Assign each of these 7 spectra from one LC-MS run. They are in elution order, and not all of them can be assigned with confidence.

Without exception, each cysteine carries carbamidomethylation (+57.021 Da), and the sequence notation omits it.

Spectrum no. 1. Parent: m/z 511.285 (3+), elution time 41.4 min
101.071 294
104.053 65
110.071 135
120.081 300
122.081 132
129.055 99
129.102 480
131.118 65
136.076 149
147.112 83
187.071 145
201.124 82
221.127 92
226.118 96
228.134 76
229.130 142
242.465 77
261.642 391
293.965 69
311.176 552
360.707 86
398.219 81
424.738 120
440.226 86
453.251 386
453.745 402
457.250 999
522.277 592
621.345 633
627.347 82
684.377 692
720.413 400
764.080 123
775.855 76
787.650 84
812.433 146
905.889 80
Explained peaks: {"101.071": "Q immonium", "110.071": "H immonium", "226.118": "int(PQ)", "228.134": "int(VQ)", "229.130": "y4²⁺", "261.642": "b4²⁺", "311.176": "b5²⁺", "360.707": "b6²⁺", "424.738": "b7²⁺", "440.226": "y4-NH3", "453.251": "b8²⁺", "457.250": "y4", "522.277": "b4", "621.345": "b5", "684.377": "y7", "720.413": "b6", "812.433": "y8"}
Possible identities:
- LRHDVVQGAVPQGR: 0.90
Cleavages seen: 6 of 13
Source protein: Small subunit processome component 20 homolog (Utp20, Q5XG71)
Location: 702-715

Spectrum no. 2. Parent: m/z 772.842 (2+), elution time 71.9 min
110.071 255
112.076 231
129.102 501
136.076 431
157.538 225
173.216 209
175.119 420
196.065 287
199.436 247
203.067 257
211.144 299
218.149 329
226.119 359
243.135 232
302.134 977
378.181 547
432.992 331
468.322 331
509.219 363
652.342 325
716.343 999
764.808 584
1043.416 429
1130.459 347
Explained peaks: {"129.102": "y1-H2O", "136.076": "Y immonium", "203.067": "b2", "218.149": "y2", "302.134": "b3", "378.181": "y3", "509.219": "y4", "1043.416": "y9", "1130.459": "y10"}
Possible identities:
- SDVLSGENAYMCAK: 0.99
Cleavages seen: 7 of 13
Source protein: Ubiquitin carboxyl-terminal hydrolase 36 (Usp36, B1AQJ2)
Location: 291-304

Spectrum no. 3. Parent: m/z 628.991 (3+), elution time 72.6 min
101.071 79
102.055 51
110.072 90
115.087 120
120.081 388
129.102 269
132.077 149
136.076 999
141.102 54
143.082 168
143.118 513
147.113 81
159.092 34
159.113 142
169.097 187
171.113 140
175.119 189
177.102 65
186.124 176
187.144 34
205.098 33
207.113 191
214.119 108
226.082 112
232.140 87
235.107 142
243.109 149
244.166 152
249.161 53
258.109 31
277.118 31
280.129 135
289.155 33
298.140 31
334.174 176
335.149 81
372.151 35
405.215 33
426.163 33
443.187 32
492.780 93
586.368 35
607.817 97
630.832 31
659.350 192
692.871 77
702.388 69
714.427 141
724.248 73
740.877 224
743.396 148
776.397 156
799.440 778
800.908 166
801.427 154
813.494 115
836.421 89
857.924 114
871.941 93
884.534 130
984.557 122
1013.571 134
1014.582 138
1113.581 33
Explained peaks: {"102.055": "E immonium", "115.087": "a2", "143.082": "b2", "175.119": "y1", "186.124": "a3", "214.119": "b3", "607.817": "y10²⁺", "692.871": "y12²⁺", "743.396": "y13²⁺", "800.908": "y14²⁺", "836.421": "y15²⁺", "871.941": "y16²⁺"}
Possible identities:
- AAAADTGLPVGECEVLRR: 0.90
Cleavages seen: 7 of 17
Source protein: Separin (Espl1, P60330)
Location: 1515-1532
Apparently also in the isolation window: NQEAVQQLLGR (2+), giving y2 232.140, b2 243.109, b3 372.151, b4 443.187, y5 586.368, y6 714.427, y7 813.494, y8 884.534, y9 1013.571

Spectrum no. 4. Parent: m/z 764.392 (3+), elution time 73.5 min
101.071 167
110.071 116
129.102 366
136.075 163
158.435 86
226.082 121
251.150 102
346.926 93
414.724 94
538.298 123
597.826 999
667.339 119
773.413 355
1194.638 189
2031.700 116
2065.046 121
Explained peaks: {"101.071": "a1", "129.102": "y1-H2O", "226.082": "b2-NH3", "538.298": "b5", "597.826": "y12²⁺", "667.339": "b6", "773.413": "y7", "1194.638": "y12"}
Possible identities:
- QNPVVEQSSQPPGGLPSNQLSK: 0.60
- other: 0.40

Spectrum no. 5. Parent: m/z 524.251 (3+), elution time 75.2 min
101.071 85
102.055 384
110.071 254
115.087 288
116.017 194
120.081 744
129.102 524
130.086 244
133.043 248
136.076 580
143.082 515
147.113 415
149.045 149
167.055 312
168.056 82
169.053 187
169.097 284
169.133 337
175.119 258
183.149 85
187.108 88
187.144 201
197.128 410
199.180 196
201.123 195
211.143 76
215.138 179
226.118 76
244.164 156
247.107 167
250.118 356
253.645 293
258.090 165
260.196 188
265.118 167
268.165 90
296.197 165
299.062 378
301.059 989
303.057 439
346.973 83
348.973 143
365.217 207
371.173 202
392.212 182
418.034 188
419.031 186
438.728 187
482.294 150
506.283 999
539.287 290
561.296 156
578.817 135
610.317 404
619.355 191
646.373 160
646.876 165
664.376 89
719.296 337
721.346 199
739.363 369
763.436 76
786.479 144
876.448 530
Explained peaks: {"102.055": "E immonium", "120.081": "F immonium", "129.102": "y1-H2O", "130.086": "y1-NH3", "133.043": "C(cam) immonium", "147.113": "y1", "226.118": "b2-H2O", "392.212": "y4", "539.287": "y5", "610.317": "y6", "719.296": "b6", "721.346": "y7-H2O", "739.363": "y7"}
Possible identities:
- DKLDSCIEAFGSTK: 0.90
Cleavages seen: 6 of 13
Source protein: DNA-directed RNA polymerase I subunit RPA49 (Polr1e, Q8K202)
Location: 196-209

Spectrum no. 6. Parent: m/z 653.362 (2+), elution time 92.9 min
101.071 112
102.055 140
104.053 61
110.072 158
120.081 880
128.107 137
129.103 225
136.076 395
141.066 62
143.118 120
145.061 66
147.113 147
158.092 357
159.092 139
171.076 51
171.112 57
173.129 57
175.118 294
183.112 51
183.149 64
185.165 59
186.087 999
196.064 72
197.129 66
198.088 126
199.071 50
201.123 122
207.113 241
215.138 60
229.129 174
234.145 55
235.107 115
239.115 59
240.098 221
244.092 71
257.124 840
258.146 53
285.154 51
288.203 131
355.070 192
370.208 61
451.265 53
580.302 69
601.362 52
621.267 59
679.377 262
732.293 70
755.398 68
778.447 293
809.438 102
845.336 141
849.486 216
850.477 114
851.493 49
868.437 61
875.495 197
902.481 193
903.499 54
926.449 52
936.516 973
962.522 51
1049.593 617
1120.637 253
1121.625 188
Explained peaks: {"102.055": "E immonium", "136.076": "Y immonium", "143.118": "int(AV-CO)", "158.092": "a2", "171.112": "int(AV)", "173.129": "int(LS-CO)", "175.118": "y1", "183.112": "int(LS-H2O)", "186.087": "b2", "201.123": "int(LS)", "229.129": "a3", "239.115": "b3-H2O", "240.098": "b3-NH3", "257.124": "b3", "258.146": "int(SAV)", "370.208": "b4", "451.265": "y3", "679.377": "y5", "778.447": "y6", "849.486": "y7", "936.516": "y8", "1049.593": "y9", "1120.637": "y10"}
Possible identities:
- NAALSAVVEIYR: 0.99
Cleavages seen: 8 of 11

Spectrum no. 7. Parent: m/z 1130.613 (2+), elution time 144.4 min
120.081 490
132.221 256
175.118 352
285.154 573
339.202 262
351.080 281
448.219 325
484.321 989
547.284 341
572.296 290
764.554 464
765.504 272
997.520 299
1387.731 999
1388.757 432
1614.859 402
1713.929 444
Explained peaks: {"120.081": "F immonium", "175.118": "y1", "285.154": "b3", "448.219": "b4", "484.321": "y4", "547.284": "b5", "1387.731": "y12", "1614.859": "y14", "1713.929": "y15"}
Possible identities:
- VGQYVVNLDSFEQLALPVLR: 0.90
Cleavages seen: 7 of 19
Source protein: Cancer-related nucleoside-triphosphatase homolog (Ntpcr, Q9CQA9)
Location: 78-97

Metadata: The sample analysed here came from Mus musculus. Sample details: strain: E14 embryonic stem cells; material: nuclear extract; genotype: endogenous N-terminal FLAG-HA-tagged Kat6b; treatment: FLAG affinity purification, bait KAT6B; extract: anti-FLAG pull-down eluate, in-gel trypsin digest. The proteins had been digested by trypsin. Instrument = Orbitrap Fusion Lumos; fragmentation = HCD.